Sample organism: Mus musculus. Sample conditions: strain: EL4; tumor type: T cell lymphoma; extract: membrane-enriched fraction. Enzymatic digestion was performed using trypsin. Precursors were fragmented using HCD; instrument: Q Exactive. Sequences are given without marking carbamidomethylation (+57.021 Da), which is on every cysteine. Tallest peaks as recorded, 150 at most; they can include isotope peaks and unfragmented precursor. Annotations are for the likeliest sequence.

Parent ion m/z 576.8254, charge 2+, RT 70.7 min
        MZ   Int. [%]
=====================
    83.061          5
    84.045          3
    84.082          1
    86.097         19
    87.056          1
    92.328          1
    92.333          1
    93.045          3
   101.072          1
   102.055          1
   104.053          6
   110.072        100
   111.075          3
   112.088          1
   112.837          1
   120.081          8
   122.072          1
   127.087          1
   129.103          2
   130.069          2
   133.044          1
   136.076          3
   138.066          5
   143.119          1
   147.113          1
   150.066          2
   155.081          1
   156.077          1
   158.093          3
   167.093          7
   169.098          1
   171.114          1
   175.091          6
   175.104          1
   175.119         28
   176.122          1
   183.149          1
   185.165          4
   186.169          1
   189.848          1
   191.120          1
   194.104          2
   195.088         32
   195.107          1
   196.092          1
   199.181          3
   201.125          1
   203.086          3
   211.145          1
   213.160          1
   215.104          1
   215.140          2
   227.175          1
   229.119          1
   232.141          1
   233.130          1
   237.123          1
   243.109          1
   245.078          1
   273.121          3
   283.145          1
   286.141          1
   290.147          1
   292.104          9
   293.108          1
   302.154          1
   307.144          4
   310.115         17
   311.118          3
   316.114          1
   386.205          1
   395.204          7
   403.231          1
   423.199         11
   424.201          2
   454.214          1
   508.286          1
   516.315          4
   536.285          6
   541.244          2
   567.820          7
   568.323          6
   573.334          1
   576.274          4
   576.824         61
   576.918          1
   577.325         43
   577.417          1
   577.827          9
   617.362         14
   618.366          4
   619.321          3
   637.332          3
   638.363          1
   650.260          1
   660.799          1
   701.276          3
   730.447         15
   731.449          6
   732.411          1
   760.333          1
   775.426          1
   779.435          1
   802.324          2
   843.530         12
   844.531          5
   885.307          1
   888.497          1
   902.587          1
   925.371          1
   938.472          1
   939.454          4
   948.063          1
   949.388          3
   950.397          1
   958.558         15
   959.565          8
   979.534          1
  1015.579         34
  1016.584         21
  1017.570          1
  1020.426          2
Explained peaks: 175.119 [y1], 290.147 [y2], 403.231 [y3], 516.315 [y4], 617.362 [y5], 730.447 [y6], 843.530 [y7], 958.558 [y8], 1015.579 [y9], 195.088 [b2], 310.115 [b3], 423.199 [b4], 536.285 [b5], 637.332 [b6], 158.093 [y1-17], 273.121 [y2-17], 386.205 [y3-17], 292.104 [b3-18], 619.321 [b6-18], 732.411 [b7-18], 167.093 [a2], 395.204 [a4], 508.286 [a5], 567.820 [precursor-18(2+)], 576.824 [precursor(2+)], 199.181 [internal II-28], 201.125 [internal DI-28], 215.140 [internal IT], 227.175 [internal II], 229.119 [internal DI], 286.141 [internal GDI], 86.097 [imm(L/I)], 110.072 [imm(H)], 112.088 [imm(R-17)], 111.075 [imm(H) isotope], 176.122 [y1 isotope], 196.092 [b2 isotope], 293.108 [b3-18 isotope], 311.118 [b3 isotope], 424.201 [b4 isotope], 568.323 [precursor-18(2+) isotope], 577.325 [precursor(2+) isotope], 577.827 [precursor(2+) 2nd isotope], 618.366 [y5 isotope], 731.449 [y6 isotope], 844.531 [y7 isotope], 959.565 [y8 isotope], 1016.584 [y9 isotope]
Ranking:
1. HGDIITIIDR, 99%
Modified residues: none
Elemental formula: C50H85N15O16
Theoretical neutral mass: 1151.6299 Da
Precursor error: +5.5 ppm
Source protein: Proliferation marker protein Ki-67 (Mki67, E9PVX6)
Position in protein: 84-93
Precursor neutral mass: 1151.636 Da
Order not shown by the fragments: none